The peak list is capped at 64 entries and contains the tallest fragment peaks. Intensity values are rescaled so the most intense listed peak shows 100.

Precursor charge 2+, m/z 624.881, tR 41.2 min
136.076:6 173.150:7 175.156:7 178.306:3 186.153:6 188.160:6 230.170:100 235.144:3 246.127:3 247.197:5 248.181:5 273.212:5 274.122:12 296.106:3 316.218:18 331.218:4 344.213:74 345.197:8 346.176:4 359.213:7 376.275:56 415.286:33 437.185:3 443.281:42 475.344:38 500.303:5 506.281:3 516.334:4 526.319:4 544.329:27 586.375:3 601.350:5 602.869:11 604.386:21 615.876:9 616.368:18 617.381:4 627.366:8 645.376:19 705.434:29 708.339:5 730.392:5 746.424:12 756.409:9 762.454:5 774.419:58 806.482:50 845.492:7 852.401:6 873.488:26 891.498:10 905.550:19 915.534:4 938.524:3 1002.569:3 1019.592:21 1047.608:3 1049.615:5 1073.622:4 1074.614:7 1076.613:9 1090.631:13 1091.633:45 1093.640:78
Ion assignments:
intact tag: 230.170
a1: 316.218
b1: 344.213
y1: 376.275
a2: 415.286
b2: 443.281
y2: 475.344
a3: 516.334
b3-H2O: 526.319
b3: 544.329
y3-H2O: 586.375
y3: 604.386
parent-H2O++: 615.876
parent-NH3++: 616.368
a4: 617.381
b4-H2O: 627.366
b4: 645.376
y4: 705.434
a5: 746.424
b5-H2O: 756.409
b5: 774.419
y5: 806.482
a6: 845.492
b6: 873.488
y6: 905.550
Best candidate: [+229.1629]-NVTTEVK[+229.1629], 99%
Modified residues: a TMT 6/10/11-plex tag on the N-terminus and a TMT 6/10/11-plex tag on K7
Chemical formula: C49[13C]8H99N11[15N]2O17
Calculated monoisotopic mass: 1247.7491 Da
Matched intensity: 67%
Backbone bonds with an ion: 6 of 6
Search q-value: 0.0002
From protein: Elongation factor 1-alpha 1 (Eef1a1, P10126)
Position in protein: 284-290
Measured neutral mass: 1247.747 Da

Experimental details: Origin (species): Mus musculus. Sample details: material: jejunal tissue. Proteolysis: trypsin. The spectra come from Orbitrap Fusion Lumos, and fragmentation was by HCD.